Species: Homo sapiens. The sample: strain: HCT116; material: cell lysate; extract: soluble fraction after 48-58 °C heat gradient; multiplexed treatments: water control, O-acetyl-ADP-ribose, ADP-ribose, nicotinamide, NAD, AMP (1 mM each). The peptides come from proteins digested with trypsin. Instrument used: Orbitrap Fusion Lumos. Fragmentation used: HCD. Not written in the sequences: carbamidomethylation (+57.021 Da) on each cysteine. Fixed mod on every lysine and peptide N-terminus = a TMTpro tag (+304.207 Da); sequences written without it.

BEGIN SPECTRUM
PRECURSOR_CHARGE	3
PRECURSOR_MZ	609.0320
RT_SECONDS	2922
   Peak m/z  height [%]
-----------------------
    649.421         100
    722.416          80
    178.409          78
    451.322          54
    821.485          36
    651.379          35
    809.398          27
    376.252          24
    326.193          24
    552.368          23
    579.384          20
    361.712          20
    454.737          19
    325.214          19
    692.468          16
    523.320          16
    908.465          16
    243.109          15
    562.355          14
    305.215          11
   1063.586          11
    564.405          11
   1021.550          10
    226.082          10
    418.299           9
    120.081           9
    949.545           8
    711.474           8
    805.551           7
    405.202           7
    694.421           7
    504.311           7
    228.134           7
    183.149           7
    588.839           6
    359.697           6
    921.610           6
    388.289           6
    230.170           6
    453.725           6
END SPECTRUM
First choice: AFQAVQNLPTK [99%]
Chemical formula: C71[13C]14H139N17[15N]4O22 | Monoisotopic mass: 1824.0755 Da | Intensity explained: 57% | Bond coverage: 10 of 10 | Protein's organism: Homo sapiens | Measured neutral mass: 1824.074 Da | Order not shown by the fragments: none
Marked peaks: 120.081 is F immonium, 228.134 is internal VQ, 243.109 is internal QN, 305.215 is whole tag, 325.214 is y3²⁺, 376.252 is b1, 451.322 is y1, 523.320 is b2, 552.368 is y2, 649.421 is y3, 651.379 is b3, 694.421 is a4, 722.416 is b4, 821.485 is b5, 949.545 is b6, 1063.586 is b7